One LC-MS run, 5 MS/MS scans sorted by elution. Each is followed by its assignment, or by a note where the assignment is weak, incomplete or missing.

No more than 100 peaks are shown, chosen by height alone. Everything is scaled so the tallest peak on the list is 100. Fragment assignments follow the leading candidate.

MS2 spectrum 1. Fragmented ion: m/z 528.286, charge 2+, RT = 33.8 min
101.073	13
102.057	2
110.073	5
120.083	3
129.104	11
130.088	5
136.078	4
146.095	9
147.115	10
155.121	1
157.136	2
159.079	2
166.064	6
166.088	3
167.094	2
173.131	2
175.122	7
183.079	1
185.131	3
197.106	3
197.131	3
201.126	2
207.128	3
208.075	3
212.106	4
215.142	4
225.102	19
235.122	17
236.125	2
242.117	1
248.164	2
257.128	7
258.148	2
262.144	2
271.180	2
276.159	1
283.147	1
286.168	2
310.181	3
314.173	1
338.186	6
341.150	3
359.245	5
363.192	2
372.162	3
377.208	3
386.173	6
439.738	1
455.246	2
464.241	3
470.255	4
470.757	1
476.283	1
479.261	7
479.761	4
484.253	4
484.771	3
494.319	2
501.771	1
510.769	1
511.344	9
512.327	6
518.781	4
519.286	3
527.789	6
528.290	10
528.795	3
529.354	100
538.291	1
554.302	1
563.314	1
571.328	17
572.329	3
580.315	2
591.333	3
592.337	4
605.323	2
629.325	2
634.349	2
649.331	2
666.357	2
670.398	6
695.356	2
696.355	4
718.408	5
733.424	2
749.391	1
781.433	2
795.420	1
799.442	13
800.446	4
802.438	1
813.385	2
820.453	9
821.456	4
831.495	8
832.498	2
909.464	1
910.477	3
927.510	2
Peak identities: {"175.122": "y1 +R", "359.245": "y3 +AI", "571.328": "y5 +PD", "286.168": "y5(2+)", "670.398": "y6 +V", "799.442": "y7 +E", "927.510": "y8 +Q", "257.128": "b2 +[Carbamidomethyl]-AQ", "386.173": "b3 +E", "271.180": "y2-17", "554.302": "y5-17", "781.433": "y7-18", "910.477": "y8-17", "455.246": "y8-18(2+)", "101.073": "a1", "102.057": "immonium E", "572.329": "y5+i", "800.446": "y7+i"}
Interpretation: [Carbamidomethyl]-AQEVPDAIR
Confidence: 0.90
Order taken from the database: P5-D6, A7-I8

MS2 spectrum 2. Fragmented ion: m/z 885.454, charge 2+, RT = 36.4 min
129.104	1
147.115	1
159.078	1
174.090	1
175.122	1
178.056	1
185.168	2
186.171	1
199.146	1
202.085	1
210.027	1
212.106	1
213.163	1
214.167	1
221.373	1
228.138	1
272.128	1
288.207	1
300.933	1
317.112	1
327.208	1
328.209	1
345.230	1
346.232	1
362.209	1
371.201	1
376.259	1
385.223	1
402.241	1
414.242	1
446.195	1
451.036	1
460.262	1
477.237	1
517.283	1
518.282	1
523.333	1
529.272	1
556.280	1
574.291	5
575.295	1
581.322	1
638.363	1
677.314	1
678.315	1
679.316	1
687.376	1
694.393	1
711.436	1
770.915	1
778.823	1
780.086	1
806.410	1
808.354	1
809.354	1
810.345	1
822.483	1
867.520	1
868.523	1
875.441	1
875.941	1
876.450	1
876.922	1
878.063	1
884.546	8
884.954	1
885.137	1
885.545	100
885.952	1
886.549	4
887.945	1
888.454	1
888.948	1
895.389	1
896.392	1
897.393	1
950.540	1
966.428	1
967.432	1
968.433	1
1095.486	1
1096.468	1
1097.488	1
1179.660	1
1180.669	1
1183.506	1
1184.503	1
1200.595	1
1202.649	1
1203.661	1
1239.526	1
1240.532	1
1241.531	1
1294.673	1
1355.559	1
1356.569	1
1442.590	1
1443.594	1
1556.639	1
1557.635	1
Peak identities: {"147.115": "y1 +K", "376.259": "y3 +TK", "523.333": "y4 +F", "638.363": "y5 +D", "822.483": "y7 +AL", "950.540": "y8 +Q", "1179.660": "y10 +TQ", "1294.673": "y11 +D", "159.078": "b2 +AS", "129.104": "y1-18", "581.322": "y10-18(2+)", "212.106": "b3-18", "875.941": "precursor-18(2+)", "876.450": "precursor-17(2+)", "884.954": "precursor(2+)", "1180.669": "y10+i"}
Interpretation: ASASGTDTQQALDFTKK as its M+1 isotope
Confidence: 0.90
Order taken from the database: A1-S2, A3-T6, T8-Q9, A11-L12, T15-K16

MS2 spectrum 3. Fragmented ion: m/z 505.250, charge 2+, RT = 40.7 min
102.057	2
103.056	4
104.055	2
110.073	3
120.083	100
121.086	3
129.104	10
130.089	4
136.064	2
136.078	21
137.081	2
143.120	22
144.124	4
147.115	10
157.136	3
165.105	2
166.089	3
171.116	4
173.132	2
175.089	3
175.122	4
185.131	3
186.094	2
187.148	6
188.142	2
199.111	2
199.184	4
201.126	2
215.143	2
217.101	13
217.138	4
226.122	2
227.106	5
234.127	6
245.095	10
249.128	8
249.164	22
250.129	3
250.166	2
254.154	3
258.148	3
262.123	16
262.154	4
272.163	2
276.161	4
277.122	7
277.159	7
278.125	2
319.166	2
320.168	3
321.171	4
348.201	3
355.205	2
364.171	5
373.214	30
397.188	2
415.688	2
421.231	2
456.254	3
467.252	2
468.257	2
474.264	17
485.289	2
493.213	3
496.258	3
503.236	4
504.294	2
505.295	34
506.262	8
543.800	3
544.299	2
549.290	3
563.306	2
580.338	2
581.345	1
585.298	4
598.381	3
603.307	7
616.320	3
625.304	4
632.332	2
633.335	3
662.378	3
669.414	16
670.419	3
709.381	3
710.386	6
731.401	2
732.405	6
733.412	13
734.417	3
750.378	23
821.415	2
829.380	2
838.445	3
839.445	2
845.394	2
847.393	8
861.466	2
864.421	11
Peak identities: {"166.089": "y1 +F", "503.236": "b4", "616.320": "b5 +I", "226.122": "b2-17", "104.055": "immonium M", "120.083": "immonium F", "121.086": "immonium F+i"}
Interpretation: KNEMINNF
Confidence: 0.25

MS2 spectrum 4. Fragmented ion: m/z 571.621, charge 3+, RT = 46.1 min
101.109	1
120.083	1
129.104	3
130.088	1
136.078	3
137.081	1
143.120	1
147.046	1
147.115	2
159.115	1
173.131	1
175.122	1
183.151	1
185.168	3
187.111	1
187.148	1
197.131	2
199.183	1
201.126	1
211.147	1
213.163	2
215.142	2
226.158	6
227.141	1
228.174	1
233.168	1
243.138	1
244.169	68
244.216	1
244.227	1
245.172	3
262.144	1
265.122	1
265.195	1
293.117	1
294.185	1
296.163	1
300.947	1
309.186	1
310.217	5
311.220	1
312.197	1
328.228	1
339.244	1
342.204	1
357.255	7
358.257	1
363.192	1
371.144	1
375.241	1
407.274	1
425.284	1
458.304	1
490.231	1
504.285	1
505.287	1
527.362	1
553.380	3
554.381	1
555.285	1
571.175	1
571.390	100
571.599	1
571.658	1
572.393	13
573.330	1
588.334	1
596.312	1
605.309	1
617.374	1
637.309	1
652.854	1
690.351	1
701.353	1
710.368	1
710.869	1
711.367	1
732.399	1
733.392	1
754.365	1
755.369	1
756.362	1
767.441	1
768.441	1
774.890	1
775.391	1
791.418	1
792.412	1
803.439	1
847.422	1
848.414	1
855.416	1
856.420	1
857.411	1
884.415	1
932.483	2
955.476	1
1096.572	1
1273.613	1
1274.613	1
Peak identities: {"147.115": "y1 +K", "262.144": "y2 +D", "363.192": "y3 +T", "573.330": "y5 +PL", "588.334": "y10(2+)", "652.854": "y11(2+) +E", "710.368": "y12(2+) +D", "774.890": "y13(2+) +E", "293.117": "b2 +YE", "130.088": "y1-17", "701.353": "y12-18(2+)", "265.122": "a2", "120.083": "immonium F", "136.078": "immonium Y", "137.081": "immonium Y+i", "710.869": "y12(2+)+i", "711.367": "y12(2+)+2i", "775.391": "y13(2+)+i"}
Interpretation: YEDEADRFIPLTDK as its M+1 isotope
Confidence: 0.60

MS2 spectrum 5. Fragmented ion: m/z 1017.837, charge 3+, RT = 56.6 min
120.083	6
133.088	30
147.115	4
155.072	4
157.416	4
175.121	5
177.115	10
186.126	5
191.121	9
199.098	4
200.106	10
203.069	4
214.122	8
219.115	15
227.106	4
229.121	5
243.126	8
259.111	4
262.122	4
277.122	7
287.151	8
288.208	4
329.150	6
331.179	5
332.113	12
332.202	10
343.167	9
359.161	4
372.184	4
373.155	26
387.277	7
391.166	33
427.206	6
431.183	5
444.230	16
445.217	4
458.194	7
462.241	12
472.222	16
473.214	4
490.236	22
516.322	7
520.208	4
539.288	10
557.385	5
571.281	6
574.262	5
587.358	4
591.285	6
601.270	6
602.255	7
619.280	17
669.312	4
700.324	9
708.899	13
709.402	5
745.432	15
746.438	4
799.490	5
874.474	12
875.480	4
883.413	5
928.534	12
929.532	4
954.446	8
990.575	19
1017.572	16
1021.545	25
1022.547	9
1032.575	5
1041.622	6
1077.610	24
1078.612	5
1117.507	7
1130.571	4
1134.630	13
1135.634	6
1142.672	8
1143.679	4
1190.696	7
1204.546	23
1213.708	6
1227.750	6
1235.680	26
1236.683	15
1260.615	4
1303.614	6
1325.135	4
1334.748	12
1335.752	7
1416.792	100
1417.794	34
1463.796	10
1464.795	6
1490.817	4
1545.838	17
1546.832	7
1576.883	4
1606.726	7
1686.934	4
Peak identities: {"175.121": "y1 +R", "288.208": "y2 +L", "387.277": "y3 +V", "557.385": "y5 +GI", "799.490": "y7 +NQ", "928.534": "y8 +E", "1041.622": "y9 +L", "1142.672": "y10 +T", "1213.708": "y11 +A", "1490.817": "y14 +GGY", "1686.934": "y16 +PV", "219.115": "b2 +AF", "332.202": "b3 +L", "1117.507": "b21-18(2+)", "191.121": "a2", "120.083": "immonium F", "929.532": "y8+i", "1143.679": "y10+i"}
Interpretation: AFLAEMEGSC[Carbamidomethyl]HMPVGGYATLENQGIVLR as its M+1 isotope
Confidence: 0.90
Order taken from the database: A1-F2, A4-M12, P13-V14, G15-Y17, N22-Q23, G24-I25

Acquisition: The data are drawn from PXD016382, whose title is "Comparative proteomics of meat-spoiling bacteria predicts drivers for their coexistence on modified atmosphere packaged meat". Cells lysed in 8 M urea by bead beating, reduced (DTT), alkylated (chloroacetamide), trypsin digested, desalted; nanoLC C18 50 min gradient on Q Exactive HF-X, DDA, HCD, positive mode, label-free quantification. Recorded for this sample: material: bacterial cells; medium: meat simulation medium; time: exponential growth phase. The peptides come from proteins digested with trypsin. The instrument in this experiment was Q Exactive HF-X; ions were fragmented by HCD.